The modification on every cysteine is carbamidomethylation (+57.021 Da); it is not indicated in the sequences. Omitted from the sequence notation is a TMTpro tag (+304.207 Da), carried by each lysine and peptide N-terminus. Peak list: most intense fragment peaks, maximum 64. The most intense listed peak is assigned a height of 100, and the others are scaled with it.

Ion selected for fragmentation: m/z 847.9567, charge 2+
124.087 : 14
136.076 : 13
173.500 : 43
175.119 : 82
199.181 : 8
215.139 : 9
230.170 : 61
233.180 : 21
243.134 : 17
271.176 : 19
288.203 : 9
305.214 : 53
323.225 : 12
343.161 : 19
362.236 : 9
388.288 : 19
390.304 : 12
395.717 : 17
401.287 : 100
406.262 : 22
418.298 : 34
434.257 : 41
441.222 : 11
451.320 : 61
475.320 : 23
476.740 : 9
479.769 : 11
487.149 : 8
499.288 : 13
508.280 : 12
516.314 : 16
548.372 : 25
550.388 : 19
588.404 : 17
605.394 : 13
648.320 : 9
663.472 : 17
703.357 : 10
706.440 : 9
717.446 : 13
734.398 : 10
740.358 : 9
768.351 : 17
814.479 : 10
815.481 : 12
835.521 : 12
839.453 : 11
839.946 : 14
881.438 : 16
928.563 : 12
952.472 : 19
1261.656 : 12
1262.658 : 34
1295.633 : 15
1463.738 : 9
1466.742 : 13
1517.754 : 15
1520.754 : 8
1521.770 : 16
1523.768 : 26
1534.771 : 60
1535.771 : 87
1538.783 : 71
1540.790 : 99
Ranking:
1) ESSCLALNDLLR	99%
Elemental formula: C65[13C]7H124N18[15N]2O24S
Intensity explained: 30%
Bond coverage: 8 of 11
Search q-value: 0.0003
Protein match: Ecm29 proteasome adaptor and scaffold (Ecpas, A0A8I6A123)
Order taken from the database: S2-C4, L7-N8
Assigned peaks:
175.119,y1+
288.203,y2+
401.287,y3+
516.314,y4+
814.479,y7+
1261.656,y11+
434.257,b1+
768.351,b4+
881.438,b5+
952.472,b6+
271.176,y2-NH3+
499.288,y4-NH3+
406.262,a1+
740.358,a4+
343.161,int LND
305.214,cleaved tag

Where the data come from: Source organism: Rattus norvegicus. Sample conditions: material: whole brain. The protein sample was treated with trypsin for digestion. Run on Orbitrap Fusion, fragmented with HCD.